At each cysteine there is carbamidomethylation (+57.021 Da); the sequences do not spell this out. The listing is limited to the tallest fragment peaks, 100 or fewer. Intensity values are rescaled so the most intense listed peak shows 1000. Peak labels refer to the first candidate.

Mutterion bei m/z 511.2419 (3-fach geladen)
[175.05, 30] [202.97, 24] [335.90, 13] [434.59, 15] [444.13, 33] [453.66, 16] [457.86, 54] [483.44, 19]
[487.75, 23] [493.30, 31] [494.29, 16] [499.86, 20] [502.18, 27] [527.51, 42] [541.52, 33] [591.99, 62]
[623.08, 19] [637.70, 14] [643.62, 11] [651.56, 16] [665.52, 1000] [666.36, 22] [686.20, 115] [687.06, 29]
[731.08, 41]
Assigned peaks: 202.97 b2, 444.13 y11 3+, 487.75 y12 3+, 527.51 y9 2+, 591.99 y10 2+, 665.52 y11 2+, 731.08 y12 2+
Best match: AMFEFGHYTVAMK (0.90)
Mods: none | Intensity explained: 71% | Source protein: Haloacid dehalogenase-like hydrolase (NWMN_2054, A0A0H3K9Q4) | Species: Staphylococcus aureus | Measured neutral mass: 1530.704 Da

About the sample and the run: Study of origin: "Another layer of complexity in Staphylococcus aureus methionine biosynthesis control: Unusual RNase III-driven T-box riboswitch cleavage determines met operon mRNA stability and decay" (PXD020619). Species sampled: Staphylococcus aureus subsp. aureus str. Newman. The enzyme used for digestion was trypsin. Precursors were fragmented using CID. Fragments were measured at unit resolution, so match them within 0.5 m/z.